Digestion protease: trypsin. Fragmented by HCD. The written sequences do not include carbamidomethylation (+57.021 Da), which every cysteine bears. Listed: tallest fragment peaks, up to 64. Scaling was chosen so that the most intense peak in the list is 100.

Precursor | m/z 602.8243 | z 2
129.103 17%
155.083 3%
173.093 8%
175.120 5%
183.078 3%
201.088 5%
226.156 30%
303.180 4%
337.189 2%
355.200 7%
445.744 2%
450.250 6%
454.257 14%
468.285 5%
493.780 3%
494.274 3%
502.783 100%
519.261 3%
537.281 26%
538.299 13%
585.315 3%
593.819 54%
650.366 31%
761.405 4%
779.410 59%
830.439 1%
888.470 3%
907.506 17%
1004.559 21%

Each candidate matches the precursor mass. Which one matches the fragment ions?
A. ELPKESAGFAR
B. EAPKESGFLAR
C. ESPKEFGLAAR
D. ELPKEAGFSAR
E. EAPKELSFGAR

The answer is E.

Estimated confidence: confident
Peak annotations: 173.093 a2, 175.120 y1, 183.078 b2-H2O, 201.088 b2, 226.156 internal PK, 303.180 y3, 337.189 internal PKE-H2O, 355.200 internal PKE, 445.744 y8-NH3^2, 450.250 y4, 454.257 y8^2, 468.285 internal PKEL, 493.780 y9-H2O^2, 494.274 y9-NH3^2, 502.783 y9^2, 537.281 y5, 538.299 y10^2, 593.819 precursor-H2O^2, 650.366 y6, 761.405 y7-H2O, 779.410 y7, 907.506 y8, 1004.559 y9